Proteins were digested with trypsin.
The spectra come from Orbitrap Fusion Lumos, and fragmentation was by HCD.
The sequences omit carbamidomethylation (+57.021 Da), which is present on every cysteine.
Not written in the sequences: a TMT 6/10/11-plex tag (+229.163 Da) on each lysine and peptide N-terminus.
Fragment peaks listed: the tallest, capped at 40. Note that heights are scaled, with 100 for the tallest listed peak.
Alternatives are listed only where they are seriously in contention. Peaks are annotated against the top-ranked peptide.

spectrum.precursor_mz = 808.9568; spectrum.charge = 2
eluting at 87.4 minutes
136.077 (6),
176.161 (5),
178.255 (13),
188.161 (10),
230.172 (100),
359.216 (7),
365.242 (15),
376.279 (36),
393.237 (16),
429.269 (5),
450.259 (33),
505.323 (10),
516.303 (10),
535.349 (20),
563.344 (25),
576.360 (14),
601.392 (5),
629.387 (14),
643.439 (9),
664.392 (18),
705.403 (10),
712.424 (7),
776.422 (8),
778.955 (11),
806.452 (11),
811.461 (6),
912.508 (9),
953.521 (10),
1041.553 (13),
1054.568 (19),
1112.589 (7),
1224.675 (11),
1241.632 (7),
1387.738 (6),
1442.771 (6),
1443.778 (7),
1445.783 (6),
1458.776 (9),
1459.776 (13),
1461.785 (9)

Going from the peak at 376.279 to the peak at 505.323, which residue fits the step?
It works out to 129.044, which fits glutamate (E) (residue mass 129.043).

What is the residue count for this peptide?
The peptide is 10 residues long.

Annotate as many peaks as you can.
| m/z | ion |
|---|---|
| 136.077 | imm Y |
| 230.172 | intact tag |
| 365.242 | a1 |
| 376.279 | y1 |
| 393.237 | b1 |
| 450.259 | b2 |
| 505.323 | y2 |
| 535.349 | a3 |
| 563.344 | b3 |
| 576.360 | y3 |
| 664.392 | b4 |
| 705.403 | y4 |
| 806.452 | y5 |
| 811.461 | b5 |
| 912.508 | b6 |
| 953.521 | y6 |
| 1041.553 | b7 |
| 1054.568 | y7 |
| 1112.589 | b8 |
| 1224.675 | y9 |
| 1241.632 | b9 |

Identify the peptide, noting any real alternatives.
YGITFTEAEK
Match confidence: confident, 99%

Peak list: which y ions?
y1, y2, y3, y4, y5, y6, y7 and y9.

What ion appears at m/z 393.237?
The ion b1 gives the peak at m/z 393.237; it corresponds to the first residue (Y), charge 1+.